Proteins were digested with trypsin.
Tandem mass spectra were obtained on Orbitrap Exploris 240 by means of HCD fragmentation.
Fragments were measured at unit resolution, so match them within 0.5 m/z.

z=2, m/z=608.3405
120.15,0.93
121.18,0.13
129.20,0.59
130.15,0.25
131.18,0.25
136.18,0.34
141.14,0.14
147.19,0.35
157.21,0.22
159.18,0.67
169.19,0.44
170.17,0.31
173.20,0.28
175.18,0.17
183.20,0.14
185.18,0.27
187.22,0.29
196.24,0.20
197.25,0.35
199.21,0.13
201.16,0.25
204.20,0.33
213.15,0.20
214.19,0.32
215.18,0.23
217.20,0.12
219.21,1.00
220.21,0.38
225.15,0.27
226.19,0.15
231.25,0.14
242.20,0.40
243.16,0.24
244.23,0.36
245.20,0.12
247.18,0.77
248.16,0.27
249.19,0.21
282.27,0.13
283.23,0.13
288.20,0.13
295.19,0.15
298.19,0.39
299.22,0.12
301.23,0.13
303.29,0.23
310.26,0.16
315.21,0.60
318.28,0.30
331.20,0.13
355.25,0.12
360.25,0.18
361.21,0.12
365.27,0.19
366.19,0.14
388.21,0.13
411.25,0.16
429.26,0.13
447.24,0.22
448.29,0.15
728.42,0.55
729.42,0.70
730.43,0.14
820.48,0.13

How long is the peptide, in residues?
Peptide length = 11 residues.

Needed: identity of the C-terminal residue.
Lysine, i.e. K.

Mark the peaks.
ion	m/z
y1	147.19
y3	318.28
y4	447.24
y7	728.42
b2	247.18
b3	360.25
y1-H2O	129.20
y3-NH3	301.23
a2	219.21

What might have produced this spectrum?
FVLQPAIEGNK
Chance of being right: 99%